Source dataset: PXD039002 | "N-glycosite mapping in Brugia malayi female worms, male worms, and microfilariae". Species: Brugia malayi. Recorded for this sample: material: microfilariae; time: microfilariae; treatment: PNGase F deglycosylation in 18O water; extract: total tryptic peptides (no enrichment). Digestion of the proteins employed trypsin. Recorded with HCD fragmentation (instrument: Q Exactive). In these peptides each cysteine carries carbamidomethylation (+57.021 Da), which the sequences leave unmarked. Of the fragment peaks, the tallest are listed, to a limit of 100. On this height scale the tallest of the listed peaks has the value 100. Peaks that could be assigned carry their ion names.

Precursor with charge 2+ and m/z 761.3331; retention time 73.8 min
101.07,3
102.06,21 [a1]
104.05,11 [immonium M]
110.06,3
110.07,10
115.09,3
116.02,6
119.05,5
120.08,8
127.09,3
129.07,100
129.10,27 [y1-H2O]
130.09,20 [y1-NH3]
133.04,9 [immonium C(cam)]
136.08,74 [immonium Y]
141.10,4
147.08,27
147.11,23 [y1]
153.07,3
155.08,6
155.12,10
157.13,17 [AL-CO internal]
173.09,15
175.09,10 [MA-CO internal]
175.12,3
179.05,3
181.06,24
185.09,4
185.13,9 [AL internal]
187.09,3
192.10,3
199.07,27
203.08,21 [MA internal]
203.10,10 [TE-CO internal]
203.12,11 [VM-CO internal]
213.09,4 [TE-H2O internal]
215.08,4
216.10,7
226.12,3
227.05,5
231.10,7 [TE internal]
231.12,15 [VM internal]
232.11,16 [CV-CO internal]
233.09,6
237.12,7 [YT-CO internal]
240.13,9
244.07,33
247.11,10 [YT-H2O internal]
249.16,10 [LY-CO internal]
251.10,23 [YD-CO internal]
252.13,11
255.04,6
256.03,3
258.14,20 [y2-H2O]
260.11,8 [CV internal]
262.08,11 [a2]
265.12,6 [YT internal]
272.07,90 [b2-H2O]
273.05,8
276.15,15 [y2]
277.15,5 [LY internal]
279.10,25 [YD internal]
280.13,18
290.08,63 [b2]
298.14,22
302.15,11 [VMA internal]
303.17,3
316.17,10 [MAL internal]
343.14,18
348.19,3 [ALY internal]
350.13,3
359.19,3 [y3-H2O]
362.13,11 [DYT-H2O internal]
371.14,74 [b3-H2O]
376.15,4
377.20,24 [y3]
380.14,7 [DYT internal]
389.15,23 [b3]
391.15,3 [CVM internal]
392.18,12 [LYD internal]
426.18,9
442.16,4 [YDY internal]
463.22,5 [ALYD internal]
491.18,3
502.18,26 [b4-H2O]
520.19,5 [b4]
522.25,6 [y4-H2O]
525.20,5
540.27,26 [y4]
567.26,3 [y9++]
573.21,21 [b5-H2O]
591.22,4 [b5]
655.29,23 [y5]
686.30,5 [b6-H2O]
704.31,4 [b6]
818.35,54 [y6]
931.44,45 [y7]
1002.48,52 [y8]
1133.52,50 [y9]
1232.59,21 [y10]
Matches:
* ECVMALYDYTEK (prob. 0.99)
Modified residues: only the fixed ones; Molecular formula: C66H100N14O23S2; Monoisotopic mass: 1520.6527 Da; Error: -0.7 ppm; Matched intensity: 71%; From protein: BMA-SPC-1 (Bma-spc-1, A0A0H5S2L4); Position in protein: 986-997; Protein's organism: Brugia malayi; Observed mass: 1520.652 Da; Order taken from the database: E1-C2